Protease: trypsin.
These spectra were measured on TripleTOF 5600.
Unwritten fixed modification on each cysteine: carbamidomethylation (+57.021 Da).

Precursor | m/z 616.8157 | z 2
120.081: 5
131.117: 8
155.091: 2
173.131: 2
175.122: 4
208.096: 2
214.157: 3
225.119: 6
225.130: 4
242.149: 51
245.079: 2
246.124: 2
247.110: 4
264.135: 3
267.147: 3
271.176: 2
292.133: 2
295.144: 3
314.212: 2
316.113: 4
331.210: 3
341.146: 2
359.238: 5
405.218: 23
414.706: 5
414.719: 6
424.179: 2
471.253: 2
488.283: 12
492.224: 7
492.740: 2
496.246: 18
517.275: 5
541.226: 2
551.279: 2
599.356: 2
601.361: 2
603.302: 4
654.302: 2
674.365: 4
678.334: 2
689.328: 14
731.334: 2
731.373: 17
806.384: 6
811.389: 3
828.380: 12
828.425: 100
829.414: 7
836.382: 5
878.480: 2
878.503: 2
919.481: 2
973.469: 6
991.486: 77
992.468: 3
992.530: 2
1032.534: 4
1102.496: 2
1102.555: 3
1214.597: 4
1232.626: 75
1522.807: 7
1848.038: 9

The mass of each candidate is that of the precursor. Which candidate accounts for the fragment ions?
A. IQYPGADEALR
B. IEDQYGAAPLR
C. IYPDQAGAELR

IQYPGADEALR, labeled A. b and y ion matches: 11 for A, 1 for B and 2 for C.

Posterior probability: 99%
Peak assignments: y1 at 175.122, y3 at 359.238, y4 at 488.283, y5 at 603.302, y7 at 731.373, y8 at 828.425, y8++ at 414.719, y9 at 991.486, y9++ at 496.246, b2 at 242.149, b3 at 405.218, y2-NH3 at 271.176, y4-NH3 at 471.253, y8-NH3 at 811.389, y9-H2O at 973.469, y10-NH3 at 1102.496, y10-H2O++ at 551.279, b2-NH3 at 225.119, a2 at 214.157, parent at 1232.626, int DE at 245.079, int ADE at 316.113, int PGAD at 341.146, int PGADEA at 541.226